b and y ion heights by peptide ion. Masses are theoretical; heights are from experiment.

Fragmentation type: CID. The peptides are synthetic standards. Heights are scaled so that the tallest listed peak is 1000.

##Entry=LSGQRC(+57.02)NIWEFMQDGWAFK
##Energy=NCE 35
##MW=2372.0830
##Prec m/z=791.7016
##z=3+
1) 258.145,57 "b3"
2) 271.656,23 "b5(2+)"
3) 276.152,34 "y4(2+)"
4) 294.181,193 "y2"
5) 351.671,102 "b6(2+)"
6) 362.177,45 "y6(2+)"
7) 365.218,364 "y3"
8) 386.203,23 "b4"
9) 408.693,80 "b7(2+)"
10) 426.206,80 "y7(2+)"
11) 465.235,125 "b8(2+)"
12) 491.726,57 "y8(2+)"
13) 542.305,159 "b5"
14) 551.298,284 "y4"
15) 558.274,455 "b9(2+)"
16) 565.260,193 "y9(2+)"
17) 608.319,341 "y5"
18) 622.796,784 "b10(2+)"
19) 629.782,136 "y10(2+)"
20) 696.330,1000 "b11(2+)"
21) 702.335,239 "b6"
22) 722.821,375 "y11(2+)"
23) 723.346,784 "y6"
24) 761.850,977 "b12(2+)"
25) 779.363,284 "y12(2+)"
26) 816.378,159 "b7"
27) 825.879,193 "b13(2+)"
28) 836.385,68 "y13(2+)"
29) 851.405,920 "y7"
30) 883.393,477 "b14(2+)"
31) 911.904,136 "b15(2+)"
32) 916.400,91 "y14(2+)"
33) 929.462,614 "b8"
34) 982.445,784 "y8"
35) 994.451,102 "y15(2+)"
36) 1004.943,398 "b16(2+)"
37) 1040.462,739 "b17(2+)"
38) 1058.480,182 "y16(2+)"
39) 1086.991,182 "y17(2+)"
40) 1113.996,489 "b18(2+)"
41) 1115.542,386 "b9"
42) 1129.514,795 "y9"
43) 1130.507,545 "y18(2+)"
44) 1244.584,216 "b10"
45) 1258.556,284 "y10"
46) 1391.652,45 "b11"
47) 1444.635,136 "y11"
48) 1522.693,23 "b12"
$$$$

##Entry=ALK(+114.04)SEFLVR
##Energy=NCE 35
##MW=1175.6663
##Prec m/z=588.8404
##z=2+
1) 175.119,30 "y1"
2) 185.128,10 "b2"
3) 274.187,60 "y2"
4) 387.271,80 "y3"
5) 427.266,510 "b3"
6) 496.780,1000 "y7(2+)"
7) 514.298,40 "b4"
8) 534.340,110 "y4"
9) 553.322,90 "y8(2+)"
10) 643.341,40 "b5"
11) 663.382,110 "y5"
12) 750.414,700 "y6"
13) 790.409,40 "b6"
14) 903.493,60 "b7"
15) 992.552,100 "y7"
16) 1002.562,130 "b8"
$$$$

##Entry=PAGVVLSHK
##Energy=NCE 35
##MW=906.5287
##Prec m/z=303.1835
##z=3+
1) 186.106,56 "y3(2+)"
2) 226.119,1000 "b3"
3) 242.648,250 "y4(2+)"
4) 292.182,28 "y5(2+)"
5) 325.187,361 "b4"
6) 370.227,111 "y7(2+)"
7) 371.204,500 "y3"
8) 381.219,56 "b8(2+)"
9) 405.745,194 "y8(2+)"
10) 424.255,417 "b5"
11) 484.288,278 "y4"
$$$$

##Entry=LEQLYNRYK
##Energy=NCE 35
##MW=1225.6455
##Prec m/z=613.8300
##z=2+
1) 243.134,180 "b2"
2) 310.176,90 "y2"
3) 371.193,360 "b3"
4) 372.195,90 "y5(2+)"
5) 428.737,30 "y6(2+)"
6) 459.246,50 "b7(2+)"
7) 466.277,130 "y3"
8) 484.277,1000 "b4"
9) 492.767,940 "y7(2+)"
10) 540.777,50 "b8(2+)"
11) 557.288,330 "y8(2+)"
12) 580.320,410 "y4"
13) 647.340,30 "b5"
14) 743.383,830 "y5"
15) 761.383,10 "b6"
16) 856.468,490 "y6"
17) 917.484,170 "b7"
18) 984.526,310 "y7"
19) 1080.547,180 "b8"
20) 1113.569,20 "y8"
$$$$

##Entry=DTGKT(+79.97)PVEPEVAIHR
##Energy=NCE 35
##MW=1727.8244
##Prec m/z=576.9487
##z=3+
1) 175.119,30 "y1"
2) 213.135,20 "y3(2+)"
3) 217.082,50 "b2"
4) 248.653,20 "y4(2+)"
5) 298.187,50 "y5(2+)"
6) 312.178,60 "y2"
7) 362.709,40 "y6(2+)"
8) 390.170,40 "b7(2+)"
9) 402.198,30 "b4"
10) 411.235,1000 "y7(2+)"
11) 425.262,110 "y3"
12) 454.692,50 "b8(2+)"
13) 475.756,140 "y8(2+)"
14) 496.299,290 "y4"
15) 503.218,40 "b9(2+)"
16) 525.291,50 "y9(2+)"
17) 567.739,470 "b10(2+)"
18) 583.212,20 "b5"
19) 595.367,170 "y5"
20) 617.274,40 "b11(2+)"
21) 652.792,20 "b12(2+)"
22) 664.324,60 "y11(2+)"
23) 680.265,20 "b6"
24) 709.334,30 "b13(2+)"
25) 724.410,60 "y6"
26) 728.371,60 "y12(2+)"
27) 756.882,280 "y13(2+)"
28) 777.864,60 "b14(2+)"
29) 779.333,120 "b7"
30) 807.406,20 "y14(2+)"
31) 821.463,310 "y7"
32) 908.376,180 "b8"
33) 950.505,40 "y8"
34) 1005.429,10 "b9"
35) 1134.471,20 "b10"
36) 1146.627,10 "y10"
$$$$

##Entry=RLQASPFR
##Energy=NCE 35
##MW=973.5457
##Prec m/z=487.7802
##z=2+
1) 175.119,464 "y1"
2) 253.640,36 "y4(2+)"
3) 270.192,71 "b2"
4) 398.251,107 "b3"
5) 419.240,143 "y3"
6) 469.288,179 "b4"
7) 506.272,107 "y4"
8) 556.320,714 "b5"
9) 577.309,143 "y5"
10) 705.368,357 "y6"
11) 800.441,1000 "b7"
12) 818.452,536 "y7"
$$$$

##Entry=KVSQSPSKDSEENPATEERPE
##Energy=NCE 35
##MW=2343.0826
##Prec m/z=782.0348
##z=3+
1) 245.113,50 "y2"
2) 315.203,10 "b3"
3) 380.677,20 "y6(2+)"
4) 401.214,90 "y3"
5) 443.261,40 "b4"
6) 464.722,160 "y8(2+)"
7) 479.254,50 "b9(2+)"
8) 521.744,20 "y9(2+)"
9) 522.770,30 "b10(2+)"
10) 530.293,370 "b5"
11) 586.265,40 "y10(2+)"
12) 587.291,70 "b11(2+)"
13) 627.346,50 "b6"
14) 650.786,80 "y11(2+)"
15) 651.812,280 "b12(2+)"
16) 659.299,220 "y5"
17) 694.302,90 "y12(2+)"
18) 708.834,520 "b13(2+)"
19) 714.378,160 "b7"
20) 751.816,40 "y13(2+)"
21) 757.360,140 "b14(2+)"
22) 760.347,560 "y6"
23) 792.879,80 "b15(2+)"
24) 815.863,50 "y14(2+)"
25) 831.384,210 "y7"
26) 842.473,110 "b8"
27) 843.402,160 "b16(2+)"
28) 859.379,20 "y15(2+)"
29) 907.924,280 "b17(2+)"
30) 928.437,1000 "y8"
31) 951.422,150 "y17(2+)"
32) 957.500,370 "b9"
33) 972.445,100 "b18(2+)"
34) 1015.451,30 "y18(2+)"
35) 1042.480,380 "y9"
36) 1044.532,90 "b10"
37) 1050.496,190 "b19(2+)"
38) 1058.967,510 "y19(2+)"
39) 1099.022,160 "b20(2+)"
40) 1108.501,340 "y20(2+)"
41) 1171.523,100 "y10"
42) 1173.575,50 "b11"
43) 1302.617,70 "b12"
44) 1387.597,60 "y12"
45) 1416.660,80 "b13"
46) 1502.624,20 "y13"
$$$$

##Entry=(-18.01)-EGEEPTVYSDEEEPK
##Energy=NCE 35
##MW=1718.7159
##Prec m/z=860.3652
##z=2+
1) 244.166,50 "y2"
2) 298.103,20 "b3"
3) 373.208,60 "y3"
4) 427.146,30 "b4"
5) 498.711,10 "y8(2+)"
6) 502.251,120 "y4"
7) 524.199,20 "b5"
8) 598.770,130 "y10(2+)"
9) 625.246,50 "b6"
10) 631.293,80 "y5"
11) 647.296,300 "y11(2+)"
12) 711.817,50 "y12(2+)"
13) 724.315,200 "b7"
14) 746.320,360 "y6"
15) 804.849,10 "y14(2+)"
16) 833.352,480 "y7"
17) 887.378,190 "b8"
18) 974.410,60 "b9"
19) 996.416,1000 "y8"
20) 1089.437,20 "b10"
21) 1095.484,70 "y9"
22) 1196.532,20 "y10"
23) 1218.480,40 "b11"
24) 1293.584,130 "y11"
25) 1347.522,50 "b12"
26) 1476.565,250 "b13"
$$$$

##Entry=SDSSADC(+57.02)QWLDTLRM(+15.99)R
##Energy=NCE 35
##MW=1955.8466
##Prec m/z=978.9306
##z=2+
1) 692.387,400 "y5"
2) 697.837,800 "y10(2+)"
3) 877.901,1000 "y14(2+)"
4) 1265.474,267 "b11"
$$$$

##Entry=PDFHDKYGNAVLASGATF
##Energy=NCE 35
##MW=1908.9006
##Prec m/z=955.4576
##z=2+
1) 360.155,10 "b3"
2) 482.225,80 "y5"
3) 497.214,80 "b4"
4) 553.262,110 "y6"
5) 573.254,30 "b10(2+)"
6) 612.241,150 "b5"
7) 622.788,20 "b11(2+)"
8) 666.346,190 "y7"
9) 679.330,90 "b12(2+)"
10) 707.354,40 "y14(2+)"
11) 714.849,170 "b13(2+)"
12) 740.336,130 "b6"
13) 758.365,200 "b14(2+)"
14) 765.414,100 "y8"
15) 775.884,70 "y15(2+)"
16) 786.876,190 "b15(2+)"
17) 822.394,730 "b16(2+)"
18) 836.451,20 "y9"
19) 849.418,600 "y16(2+)"
20) 872.918,1000 "b17(2+)"
21) 903.400,120 "b7"
22) 906.931,20 "y17(2+)"
23) 1007.516,40 "y11"
24) 1074.464,70 "b9"
25) 1145.501,180 "b10"
26) 1170.579,60 "y12"
27) 1244.569,450 "b11"
28) 1298.674,110 "y13"
29) 1357.654,350 "b12"
30) 1413.701,80 "y14"
31) 1428.691,300 "b13"
32) 1515.723,40 "b14"
33) 1550.760,20 "y15"
$$$$